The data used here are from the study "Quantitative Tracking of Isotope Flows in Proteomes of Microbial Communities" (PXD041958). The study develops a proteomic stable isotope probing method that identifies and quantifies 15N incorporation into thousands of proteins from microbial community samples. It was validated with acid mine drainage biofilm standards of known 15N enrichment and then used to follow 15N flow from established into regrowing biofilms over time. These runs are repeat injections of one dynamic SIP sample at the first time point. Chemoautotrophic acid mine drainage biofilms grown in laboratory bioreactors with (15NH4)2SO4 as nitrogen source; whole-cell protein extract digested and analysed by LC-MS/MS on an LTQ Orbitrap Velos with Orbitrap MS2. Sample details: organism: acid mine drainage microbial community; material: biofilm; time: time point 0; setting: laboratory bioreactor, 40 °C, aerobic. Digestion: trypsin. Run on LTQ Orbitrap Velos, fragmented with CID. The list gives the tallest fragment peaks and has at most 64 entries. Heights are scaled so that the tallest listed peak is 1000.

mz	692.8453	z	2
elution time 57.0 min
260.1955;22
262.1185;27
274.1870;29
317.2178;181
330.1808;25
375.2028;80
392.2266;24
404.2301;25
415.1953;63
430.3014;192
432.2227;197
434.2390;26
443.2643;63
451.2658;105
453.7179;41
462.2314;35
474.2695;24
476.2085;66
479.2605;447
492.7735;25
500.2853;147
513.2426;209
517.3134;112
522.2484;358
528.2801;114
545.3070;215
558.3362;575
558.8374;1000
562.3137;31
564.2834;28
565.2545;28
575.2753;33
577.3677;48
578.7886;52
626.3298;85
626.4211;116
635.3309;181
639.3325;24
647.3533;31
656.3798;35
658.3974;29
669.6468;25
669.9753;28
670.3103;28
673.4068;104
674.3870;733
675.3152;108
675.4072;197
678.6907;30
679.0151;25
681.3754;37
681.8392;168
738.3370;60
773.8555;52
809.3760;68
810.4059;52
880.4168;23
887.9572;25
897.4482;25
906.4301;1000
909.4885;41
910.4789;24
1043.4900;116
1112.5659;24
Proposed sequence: DLIHPAYVGRED 0.99
Modifications: none | Chemical formula: C61H93N17O20 | Calculated monoisotopic mass: 1383.6783 Da | Bonds covered: 9 of 11 | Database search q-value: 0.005 | Neutral mass: 1383.676 Da | Specificity: one end was not made by the enzyme | Order not shown by the fragments: G9-E11
Assignments:
ion	m/z
a4	451.2658
y8^2+	453.7179
y4	476.2085
b4	479.2605
y9-H2O^2+	513.2426
y9^2+	522.2484
y5	575.2753
y10^2+	578.7886
b11^2+	626.3298
y11^2+	635.3309
b6	647.3533
y6	738.3370
y7	809.3760
b7	810.4059
y8	906.4301
b8	909.4885
y9	1043.4900